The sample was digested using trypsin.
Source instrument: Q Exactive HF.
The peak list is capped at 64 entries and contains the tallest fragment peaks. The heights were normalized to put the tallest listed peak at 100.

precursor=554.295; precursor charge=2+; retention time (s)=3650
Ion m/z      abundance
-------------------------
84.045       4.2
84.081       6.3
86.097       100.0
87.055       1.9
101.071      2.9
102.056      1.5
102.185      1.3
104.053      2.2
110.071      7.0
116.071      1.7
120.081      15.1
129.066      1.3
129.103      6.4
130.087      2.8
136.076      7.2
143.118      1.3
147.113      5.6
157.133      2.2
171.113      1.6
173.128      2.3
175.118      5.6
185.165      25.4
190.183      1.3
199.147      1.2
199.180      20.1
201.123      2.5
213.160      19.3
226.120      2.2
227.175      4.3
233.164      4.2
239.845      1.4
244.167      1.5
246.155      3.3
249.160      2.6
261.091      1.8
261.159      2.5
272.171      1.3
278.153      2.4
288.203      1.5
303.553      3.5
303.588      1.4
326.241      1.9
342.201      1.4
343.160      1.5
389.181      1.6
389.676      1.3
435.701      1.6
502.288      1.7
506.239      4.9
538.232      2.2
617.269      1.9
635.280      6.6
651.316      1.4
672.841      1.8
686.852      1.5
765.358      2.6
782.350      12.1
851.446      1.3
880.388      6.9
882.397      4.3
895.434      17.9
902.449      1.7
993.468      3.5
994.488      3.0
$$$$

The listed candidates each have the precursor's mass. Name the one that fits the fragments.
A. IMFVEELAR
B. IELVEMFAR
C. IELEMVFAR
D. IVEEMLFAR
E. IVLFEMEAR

Candidate E. Matching the b and y ions to the spectrum gives 3 for A, 3 for B, 3 for C, 6 for D and 9 for E.

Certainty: 99%
Peaks accounted for:
- imm(L/I), 86.097
- a2, 185.165
- b2, 213.160
- y7, 895.434
- imm(F), 120.081
- y6, 782.350
- y5, 635.280
- y1, 175.118
- y4, 506.239
- int LF-CO, 233.164
- imm(E-H2O), 84.045
- y2, 246.155
- y8, 994.488
- int LF, 261.159
- imm(M), 104.053
- y5-H2O, 617.269
- b3, 326.241
- int EM, 261.091
- imm(E), 102.056